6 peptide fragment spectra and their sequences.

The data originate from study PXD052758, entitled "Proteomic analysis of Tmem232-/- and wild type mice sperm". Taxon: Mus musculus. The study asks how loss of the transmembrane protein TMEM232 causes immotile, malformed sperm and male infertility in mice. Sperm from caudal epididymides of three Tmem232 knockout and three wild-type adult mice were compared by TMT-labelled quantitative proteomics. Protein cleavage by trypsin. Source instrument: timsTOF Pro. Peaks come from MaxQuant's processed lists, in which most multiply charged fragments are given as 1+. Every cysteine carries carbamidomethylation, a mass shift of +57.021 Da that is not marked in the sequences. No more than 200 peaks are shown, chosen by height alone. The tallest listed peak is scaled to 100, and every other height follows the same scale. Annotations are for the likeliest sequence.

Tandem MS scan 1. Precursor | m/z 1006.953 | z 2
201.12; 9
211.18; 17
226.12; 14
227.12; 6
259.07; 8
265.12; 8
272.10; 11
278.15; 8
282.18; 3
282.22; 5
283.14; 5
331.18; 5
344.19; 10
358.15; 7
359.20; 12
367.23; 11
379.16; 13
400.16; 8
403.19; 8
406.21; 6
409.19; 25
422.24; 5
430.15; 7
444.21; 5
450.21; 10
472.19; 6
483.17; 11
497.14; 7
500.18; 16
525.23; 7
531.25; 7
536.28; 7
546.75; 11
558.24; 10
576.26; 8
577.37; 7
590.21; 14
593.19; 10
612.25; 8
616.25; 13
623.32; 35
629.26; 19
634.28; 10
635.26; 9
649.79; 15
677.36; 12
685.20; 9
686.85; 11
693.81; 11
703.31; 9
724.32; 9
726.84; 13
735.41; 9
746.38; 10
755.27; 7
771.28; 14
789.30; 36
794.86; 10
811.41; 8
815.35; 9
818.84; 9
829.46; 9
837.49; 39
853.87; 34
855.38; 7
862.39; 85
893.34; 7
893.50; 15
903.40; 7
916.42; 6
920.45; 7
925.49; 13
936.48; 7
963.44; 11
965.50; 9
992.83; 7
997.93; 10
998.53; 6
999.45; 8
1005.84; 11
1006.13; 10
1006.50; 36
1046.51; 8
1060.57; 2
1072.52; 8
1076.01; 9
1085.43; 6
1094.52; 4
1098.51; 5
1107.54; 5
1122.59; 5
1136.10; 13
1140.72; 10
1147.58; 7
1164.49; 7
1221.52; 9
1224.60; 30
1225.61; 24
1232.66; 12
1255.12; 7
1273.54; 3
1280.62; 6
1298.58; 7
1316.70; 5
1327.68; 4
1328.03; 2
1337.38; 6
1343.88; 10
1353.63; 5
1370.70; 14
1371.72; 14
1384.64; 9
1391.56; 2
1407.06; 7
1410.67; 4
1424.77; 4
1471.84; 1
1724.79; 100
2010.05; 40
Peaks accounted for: 278.15 is y2; 409.19 is y3; 623.32 is y5; 1224.60 is y10; 1384.64 is y11; 862.39 is y14^2; 629.26 is b6; 789.30 is b7; 853.87 is y14-17^2; 272.10 is b3-18; 612.25 is b6-17; 771.28 is b7-18; 997.93 is precursor-18^2
Candidates, best first:
#1 MSAPQNCPEEVFTIMMK, 90%
Monoisotopic mass: 2011.8876 Da | Backbone bonds with an ion: 6 of 16 | Measured neutral mass: 2011.891 Da

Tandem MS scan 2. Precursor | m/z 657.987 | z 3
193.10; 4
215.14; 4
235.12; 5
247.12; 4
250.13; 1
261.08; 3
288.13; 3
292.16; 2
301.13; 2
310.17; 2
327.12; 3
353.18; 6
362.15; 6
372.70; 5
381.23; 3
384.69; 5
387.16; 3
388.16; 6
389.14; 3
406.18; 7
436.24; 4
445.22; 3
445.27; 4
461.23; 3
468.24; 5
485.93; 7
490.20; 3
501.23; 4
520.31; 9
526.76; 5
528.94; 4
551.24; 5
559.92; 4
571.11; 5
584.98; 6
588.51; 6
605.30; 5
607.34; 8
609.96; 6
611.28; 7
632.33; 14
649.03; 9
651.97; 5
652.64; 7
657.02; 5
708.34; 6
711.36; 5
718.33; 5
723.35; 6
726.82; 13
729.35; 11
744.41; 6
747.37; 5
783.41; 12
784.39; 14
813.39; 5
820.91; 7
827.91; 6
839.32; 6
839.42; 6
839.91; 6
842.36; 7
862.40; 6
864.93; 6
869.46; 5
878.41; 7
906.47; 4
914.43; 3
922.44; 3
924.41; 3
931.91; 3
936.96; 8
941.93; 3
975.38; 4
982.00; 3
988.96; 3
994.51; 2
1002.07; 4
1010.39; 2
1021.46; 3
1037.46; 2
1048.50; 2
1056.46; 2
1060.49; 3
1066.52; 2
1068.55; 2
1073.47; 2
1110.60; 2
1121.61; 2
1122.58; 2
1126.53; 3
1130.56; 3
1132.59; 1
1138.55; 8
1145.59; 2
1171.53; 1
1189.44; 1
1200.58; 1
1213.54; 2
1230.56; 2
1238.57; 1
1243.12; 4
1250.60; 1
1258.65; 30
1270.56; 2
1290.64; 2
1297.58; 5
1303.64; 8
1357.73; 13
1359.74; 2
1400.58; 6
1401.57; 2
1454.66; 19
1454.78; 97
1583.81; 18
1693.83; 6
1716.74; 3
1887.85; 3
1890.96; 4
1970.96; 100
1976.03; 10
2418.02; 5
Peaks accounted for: 310.17 is y2; 520.31 is y4; 607.34 is y5; 744.41 is y6; 372.70 is y6^2; 1121.61 is y9; 1258.65 is y10; 1357.73 is y11; 1454.78 is y12; 1583.81 is y13; 389.14 is b3; 726.82 is b12^2; 783.41 is y13-18^2; 864.93 is y14-18^2; 922.44 is y15-17^2; 388.16 is int. YHS
Candidates, best first:
#1 (-17.03)-QNYEPVHTLYHSPLYK, 99%
Monoisotopic mass: 1970.9527 Da | Backbone bonds with an ion: 9 of 15 | Measured neutral mass: 1970.939 Da

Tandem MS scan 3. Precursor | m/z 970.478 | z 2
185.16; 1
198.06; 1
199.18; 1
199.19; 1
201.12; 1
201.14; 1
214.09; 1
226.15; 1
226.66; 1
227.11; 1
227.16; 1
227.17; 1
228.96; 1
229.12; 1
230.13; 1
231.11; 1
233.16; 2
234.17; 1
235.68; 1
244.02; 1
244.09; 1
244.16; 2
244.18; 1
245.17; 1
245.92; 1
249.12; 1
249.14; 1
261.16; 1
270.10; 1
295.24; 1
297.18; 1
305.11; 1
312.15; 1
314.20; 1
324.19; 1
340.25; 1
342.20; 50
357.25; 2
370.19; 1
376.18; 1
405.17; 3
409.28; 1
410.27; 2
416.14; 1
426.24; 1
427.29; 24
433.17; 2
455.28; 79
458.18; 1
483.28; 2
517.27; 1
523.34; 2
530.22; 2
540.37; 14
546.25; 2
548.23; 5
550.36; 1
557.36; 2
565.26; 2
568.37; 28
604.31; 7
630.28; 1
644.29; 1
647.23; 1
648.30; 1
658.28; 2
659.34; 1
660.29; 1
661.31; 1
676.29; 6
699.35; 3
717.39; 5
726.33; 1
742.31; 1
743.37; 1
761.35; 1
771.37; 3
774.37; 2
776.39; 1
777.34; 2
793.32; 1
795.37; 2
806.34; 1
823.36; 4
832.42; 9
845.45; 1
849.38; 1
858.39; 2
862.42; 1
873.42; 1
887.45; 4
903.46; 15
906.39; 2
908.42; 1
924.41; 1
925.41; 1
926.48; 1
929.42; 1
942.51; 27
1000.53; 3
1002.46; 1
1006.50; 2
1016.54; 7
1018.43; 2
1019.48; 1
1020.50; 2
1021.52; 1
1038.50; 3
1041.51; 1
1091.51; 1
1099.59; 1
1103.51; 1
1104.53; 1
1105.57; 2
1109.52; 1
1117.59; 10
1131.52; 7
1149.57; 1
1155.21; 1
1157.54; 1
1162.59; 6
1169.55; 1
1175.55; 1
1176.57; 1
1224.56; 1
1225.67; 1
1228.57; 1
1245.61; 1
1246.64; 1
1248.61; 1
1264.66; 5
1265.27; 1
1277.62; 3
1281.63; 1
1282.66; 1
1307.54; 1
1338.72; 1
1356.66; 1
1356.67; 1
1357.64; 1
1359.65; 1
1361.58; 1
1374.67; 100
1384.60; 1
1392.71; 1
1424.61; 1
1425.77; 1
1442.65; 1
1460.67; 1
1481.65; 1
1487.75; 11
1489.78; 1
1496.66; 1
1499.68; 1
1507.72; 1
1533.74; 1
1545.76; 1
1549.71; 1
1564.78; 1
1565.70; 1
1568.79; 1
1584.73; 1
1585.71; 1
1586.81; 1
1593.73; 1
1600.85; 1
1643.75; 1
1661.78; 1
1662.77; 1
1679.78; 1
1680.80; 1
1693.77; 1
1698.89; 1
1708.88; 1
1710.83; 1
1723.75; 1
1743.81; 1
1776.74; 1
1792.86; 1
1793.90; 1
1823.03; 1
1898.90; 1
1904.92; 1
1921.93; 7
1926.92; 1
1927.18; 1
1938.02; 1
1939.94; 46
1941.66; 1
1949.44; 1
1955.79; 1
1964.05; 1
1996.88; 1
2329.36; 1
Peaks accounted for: 244.16 is y2; 357.25 is y3; 557.36 is y5; 717.39 is y6; 832.42 is y7; 903.46 is y8; 1016.54 is y9; 1117.59 is y10; 1264.66 is y11; 1392.71 is y12; 1507.72 is y13; 1564.78 is y14; 1679.78 is y15; 1792.86 is y16; 261.16 is b2; 376.18 is b3; 548.23 is b5; 676.29 is b6; 823.36 is b7; 924.41 is b8; 1099.59 is y10-18; 1246.64 is y11-18; 774.37 is y14-17^2; 1661.78 is y15-18; 530.22 is b5-18; 658.28 is b6-18; 806.34 is b7-17; 906.39 is b8-18; 1019.48 is b9-18; 1091.51 is b10-17; 1565.70 is b14-18; 233.16 is a2; 648.30 is a6; 795.37 is a7; 1939.94 is precursor; 245.17 is y2 isotope
Candidates, best first:
#1 FLDGDQFTLADCSLLPK, 99%
Monoisotopic mass: 1938.9397 Da | Backbone bonds with an ion: 14 of 16 | Measured neutral mass: 1938.941 Da

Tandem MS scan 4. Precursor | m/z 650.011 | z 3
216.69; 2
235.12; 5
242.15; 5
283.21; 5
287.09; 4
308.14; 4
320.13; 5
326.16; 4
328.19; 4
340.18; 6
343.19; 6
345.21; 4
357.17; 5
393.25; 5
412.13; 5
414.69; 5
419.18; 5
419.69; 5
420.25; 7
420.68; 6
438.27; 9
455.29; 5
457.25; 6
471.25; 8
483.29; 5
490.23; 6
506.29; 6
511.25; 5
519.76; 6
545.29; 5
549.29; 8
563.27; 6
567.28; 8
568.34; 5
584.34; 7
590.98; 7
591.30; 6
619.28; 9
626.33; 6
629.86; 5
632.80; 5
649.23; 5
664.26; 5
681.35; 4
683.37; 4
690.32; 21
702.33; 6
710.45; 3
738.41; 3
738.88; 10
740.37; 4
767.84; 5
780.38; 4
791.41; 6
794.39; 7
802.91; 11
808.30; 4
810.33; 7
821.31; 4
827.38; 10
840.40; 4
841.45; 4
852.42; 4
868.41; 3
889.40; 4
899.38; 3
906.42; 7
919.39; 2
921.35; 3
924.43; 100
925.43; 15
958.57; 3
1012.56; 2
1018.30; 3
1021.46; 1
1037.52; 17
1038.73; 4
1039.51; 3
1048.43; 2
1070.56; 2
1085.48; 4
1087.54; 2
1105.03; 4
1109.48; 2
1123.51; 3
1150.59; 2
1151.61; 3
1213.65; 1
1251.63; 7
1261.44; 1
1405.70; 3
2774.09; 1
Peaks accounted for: 490.23 is y3; 619.28 is y4; 690.32 is y5; 827.38 is y6; 924.43 is y7; 1037.52 is y8; 1150.59 is y9; 1251.63 is y10; 626.33 is y10^2; 328.19 is b3; 629.86 is b11^2; 906.42 is y7-18; 567.28 is b5-17; 471.25 is int. QQIT; 925.43 is y7 isotope
Candidates, best first:
#1 VDLQQITIIPHAEWER, 99%
Monoisotopic mass: 1947.0214 Da | Backbone bonds with an ion: 9 of 15 | Measured neutral mass: 1947.011 Da

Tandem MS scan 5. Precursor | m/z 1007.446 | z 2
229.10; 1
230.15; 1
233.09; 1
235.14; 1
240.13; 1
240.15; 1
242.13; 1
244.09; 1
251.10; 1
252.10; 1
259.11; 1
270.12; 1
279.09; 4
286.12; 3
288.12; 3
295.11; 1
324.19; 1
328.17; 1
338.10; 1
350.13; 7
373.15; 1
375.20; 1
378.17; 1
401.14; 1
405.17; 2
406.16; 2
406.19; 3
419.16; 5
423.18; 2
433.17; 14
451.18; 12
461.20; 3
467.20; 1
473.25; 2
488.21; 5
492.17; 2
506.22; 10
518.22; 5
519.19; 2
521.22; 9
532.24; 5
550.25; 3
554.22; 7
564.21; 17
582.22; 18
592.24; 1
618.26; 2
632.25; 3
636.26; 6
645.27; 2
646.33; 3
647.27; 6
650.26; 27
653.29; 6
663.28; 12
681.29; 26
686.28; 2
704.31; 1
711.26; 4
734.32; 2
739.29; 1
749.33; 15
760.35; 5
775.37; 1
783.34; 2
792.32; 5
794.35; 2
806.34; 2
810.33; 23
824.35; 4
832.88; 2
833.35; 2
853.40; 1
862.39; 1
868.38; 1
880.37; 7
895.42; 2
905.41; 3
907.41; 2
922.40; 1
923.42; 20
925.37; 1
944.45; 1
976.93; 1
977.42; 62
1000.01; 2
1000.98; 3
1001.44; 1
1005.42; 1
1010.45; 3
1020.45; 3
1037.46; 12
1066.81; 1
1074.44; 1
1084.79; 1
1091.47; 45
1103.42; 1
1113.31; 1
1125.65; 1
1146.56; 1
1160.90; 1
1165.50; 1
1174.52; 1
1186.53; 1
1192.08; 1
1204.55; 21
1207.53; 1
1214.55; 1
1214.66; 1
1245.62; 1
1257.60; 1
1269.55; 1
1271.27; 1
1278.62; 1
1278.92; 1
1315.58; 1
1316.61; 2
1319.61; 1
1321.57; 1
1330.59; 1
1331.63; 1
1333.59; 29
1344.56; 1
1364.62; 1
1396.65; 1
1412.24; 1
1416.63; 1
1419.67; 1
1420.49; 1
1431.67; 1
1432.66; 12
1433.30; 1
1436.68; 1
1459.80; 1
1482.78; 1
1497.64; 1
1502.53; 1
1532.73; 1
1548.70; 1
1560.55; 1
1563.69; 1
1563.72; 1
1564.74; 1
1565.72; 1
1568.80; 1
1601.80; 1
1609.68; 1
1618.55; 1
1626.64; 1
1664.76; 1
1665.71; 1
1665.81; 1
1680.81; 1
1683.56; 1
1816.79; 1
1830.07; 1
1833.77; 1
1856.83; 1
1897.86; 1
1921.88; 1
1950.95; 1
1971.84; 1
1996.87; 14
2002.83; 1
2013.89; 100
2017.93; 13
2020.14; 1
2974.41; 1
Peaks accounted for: 406.19 is y4; 521.22 is y5; 650.26 is y6; 749.33 is y7; 880.37 is y8; 977.42 is y9; 1091.47 is y10; 1204.55 is y11; 1333.59 is y12; 1432.66 is y13; 1563.69 is y14; 1664.76 is y15; 832.88 is y15^2; 279.09 is b2; 350.13 is b3; 451.18 is b4; 582.22 is b5; 681.29 is b6; 810.33 is b7; 923.42 is b8; 1037.46 is b9; 1364.62 is b12; 632.25 is y6-18; 1074.44 is y10-17; 1186.53 is y11-18; 1315.58 is y12-18; 1833.77 is y17-17; 433.17 is b4-18; 564.21 is b5-18; 663.28 is b6-18; 792.32 is b7-18; 905.41 is b8-18; 251.10 is a2; 423.18 is a4; 554.22 is a5; 653.29 is a6; 895.42 is a8; 229.10 is int. PM; 288.12 is int. DAT; 328.17 is int. PMV; 419.16 is int. DATM; 473.25 is int. MVEI
Candidates, best first:
#1 YDATMVEINPMVEDSDGK, 99%
Monoisotopic mass: 2012.8707 Da | Backbone bonds with an ion: 13 of 17 | Measured neutral mass: 2012.877 Da

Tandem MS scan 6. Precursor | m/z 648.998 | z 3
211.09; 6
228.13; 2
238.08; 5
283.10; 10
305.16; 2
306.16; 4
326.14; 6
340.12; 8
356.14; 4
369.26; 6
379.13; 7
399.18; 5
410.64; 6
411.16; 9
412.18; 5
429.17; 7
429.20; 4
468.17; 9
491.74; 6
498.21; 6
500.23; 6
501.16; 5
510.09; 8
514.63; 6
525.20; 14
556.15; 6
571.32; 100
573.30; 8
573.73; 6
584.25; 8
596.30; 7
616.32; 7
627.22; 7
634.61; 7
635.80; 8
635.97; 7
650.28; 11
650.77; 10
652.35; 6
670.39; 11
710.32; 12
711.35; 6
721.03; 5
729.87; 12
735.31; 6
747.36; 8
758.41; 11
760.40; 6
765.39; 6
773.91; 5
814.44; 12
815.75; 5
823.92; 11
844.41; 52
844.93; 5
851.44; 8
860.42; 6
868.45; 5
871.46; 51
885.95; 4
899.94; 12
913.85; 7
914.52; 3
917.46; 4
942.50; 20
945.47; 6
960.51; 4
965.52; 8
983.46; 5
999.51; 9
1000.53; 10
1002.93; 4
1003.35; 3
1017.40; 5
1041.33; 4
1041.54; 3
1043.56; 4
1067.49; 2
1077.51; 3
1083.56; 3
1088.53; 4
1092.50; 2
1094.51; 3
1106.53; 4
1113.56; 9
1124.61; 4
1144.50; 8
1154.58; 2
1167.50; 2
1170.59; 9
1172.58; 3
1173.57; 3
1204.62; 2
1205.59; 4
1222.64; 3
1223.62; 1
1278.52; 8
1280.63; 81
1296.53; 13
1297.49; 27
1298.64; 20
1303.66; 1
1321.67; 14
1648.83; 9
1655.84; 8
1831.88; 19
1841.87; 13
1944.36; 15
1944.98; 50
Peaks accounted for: 616.32 is y6; 747.36 is y7; 844.41 is y8; 1321.67 is y12; 729.87 is y13^2; 823.92 is y15^2; 1831.88 is y17; 228.13 is b2; 899.94 is b17^2; 1092.50 is y10-17; 1205.59 is y11-17; 1083.56 is b10-18; 1944.98 is precursor
Candidates, best first:
#1 INATSHVIQHPMFGAGHK, 90%
Monoisotopic mass: 1943.9788 Da | Backbone bonds with an ion: 9 of 17 | Measured neutral mass: 1943.972 Da